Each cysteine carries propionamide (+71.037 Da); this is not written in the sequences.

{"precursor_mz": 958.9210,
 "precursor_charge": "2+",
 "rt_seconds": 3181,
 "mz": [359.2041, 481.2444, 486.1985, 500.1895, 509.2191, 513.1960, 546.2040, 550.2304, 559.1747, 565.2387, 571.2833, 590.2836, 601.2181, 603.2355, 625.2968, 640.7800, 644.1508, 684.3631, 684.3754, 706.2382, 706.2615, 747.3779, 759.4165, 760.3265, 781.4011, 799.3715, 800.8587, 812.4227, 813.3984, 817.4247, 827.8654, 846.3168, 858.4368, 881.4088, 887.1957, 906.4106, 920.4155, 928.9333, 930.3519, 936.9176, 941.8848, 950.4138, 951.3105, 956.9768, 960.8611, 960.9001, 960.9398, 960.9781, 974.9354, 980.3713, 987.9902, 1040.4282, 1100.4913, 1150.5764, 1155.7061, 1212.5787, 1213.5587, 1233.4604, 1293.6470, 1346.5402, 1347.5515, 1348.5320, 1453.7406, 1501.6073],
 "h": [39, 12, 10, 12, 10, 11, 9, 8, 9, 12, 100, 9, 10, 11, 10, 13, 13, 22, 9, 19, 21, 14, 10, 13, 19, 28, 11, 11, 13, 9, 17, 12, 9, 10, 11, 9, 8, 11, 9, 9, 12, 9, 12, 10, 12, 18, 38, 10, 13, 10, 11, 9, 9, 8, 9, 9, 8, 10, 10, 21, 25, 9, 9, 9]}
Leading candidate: FDGPCDPCQGALPDPSR, highly likely, 90%
Precursor mass error: +4.3 ppm
Share of listed intensity explained: 34%
Cleavages seen: 7 of 16
Protein match: Agrin (AGRN, O00468)
Position in protein: 313-329
Observed mass: 1915.827 Da
Order not shown by the fragments: F1-D2, P4-D6, P7-Q9, G10-A11, P13-D14, P15-R17
Annotation: {"y3": 359.2041, "y5": 571.2833, "y6": 684.3631, "b6": 706.2615, "y14^2": 799.3715, "y8": 812.4227, "y15^2": 827.8654, "p-NH3^2": 950.4138, "b11": 1233.4604, "b12": 1346.5402, "b12 13C": 1347.5515}

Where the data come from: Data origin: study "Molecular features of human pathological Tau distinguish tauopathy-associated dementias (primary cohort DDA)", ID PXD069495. Derived from Homo sapiens. Recorded for this sample: material: cerebral cortex; clinical group: Alzheimer disease; extract: sarkosyl-insoluble fraction. Enzyme: trypsin. The data come from timsTOF Pro.